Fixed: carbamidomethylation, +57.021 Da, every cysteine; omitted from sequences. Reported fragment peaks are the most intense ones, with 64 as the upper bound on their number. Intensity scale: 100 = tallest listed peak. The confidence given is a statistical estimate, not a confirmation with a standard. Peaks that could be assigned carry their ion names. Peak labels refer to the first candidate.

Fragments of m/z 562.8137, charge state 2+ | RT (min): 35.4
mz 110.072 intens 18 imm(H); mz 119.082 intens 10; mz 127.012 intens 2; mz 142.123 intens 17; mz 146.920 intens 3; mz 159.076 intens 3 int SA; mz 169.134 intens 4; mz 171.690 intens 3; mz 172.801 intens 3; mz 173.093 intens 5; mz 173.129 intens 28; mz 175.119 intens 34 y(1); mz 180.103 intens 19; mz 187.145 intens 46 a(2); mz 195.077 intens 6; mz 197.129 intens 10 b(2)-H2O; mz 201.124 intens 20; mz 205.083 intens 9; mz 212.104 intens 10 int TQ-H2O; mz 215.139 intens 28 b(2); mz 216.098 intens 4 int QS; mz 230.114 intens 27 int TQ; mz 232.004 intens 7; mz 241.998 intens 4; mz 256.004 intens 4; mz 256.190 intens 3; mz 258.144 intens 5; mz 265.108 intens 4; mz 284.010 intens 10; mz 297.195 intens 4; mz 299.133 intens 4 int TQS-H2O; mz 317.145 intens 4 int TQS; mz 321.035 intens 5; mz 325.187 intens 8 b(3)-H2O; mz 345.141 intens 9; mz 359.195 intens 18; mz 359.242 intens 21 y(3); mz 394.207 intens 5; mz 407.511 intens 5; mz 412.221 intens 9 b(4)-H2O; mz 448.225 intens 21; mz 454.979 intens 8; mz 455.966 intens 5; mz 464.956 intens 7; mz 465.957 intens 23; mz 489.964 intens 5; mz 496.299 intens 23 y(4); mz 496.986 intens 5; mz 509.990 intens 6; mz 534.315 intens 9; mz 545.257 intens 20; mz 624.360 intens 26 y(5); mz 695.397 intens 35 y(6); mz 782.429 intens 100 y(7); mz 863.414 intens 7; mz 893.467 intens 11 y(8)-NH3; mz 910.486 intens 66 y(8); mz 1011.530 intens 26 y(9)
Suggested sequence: ITQSAQHALR
Posterior probability: 0.99
PTMs: none
Chemical formula: C47H81N17O15
Mass error: +2.7 ppm
Explained intensity: 61%
Bonds covered: 8 of 9
Species: Homo sapiens
Measured neutral mass: 1123.613 Da

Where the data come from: Sample origin: Homo sapiens. Experimental condition: strain: HEK293T; material: cells; method: Q Exactive, data-dependent MS/MS. Fragmentation was carried out by HCD.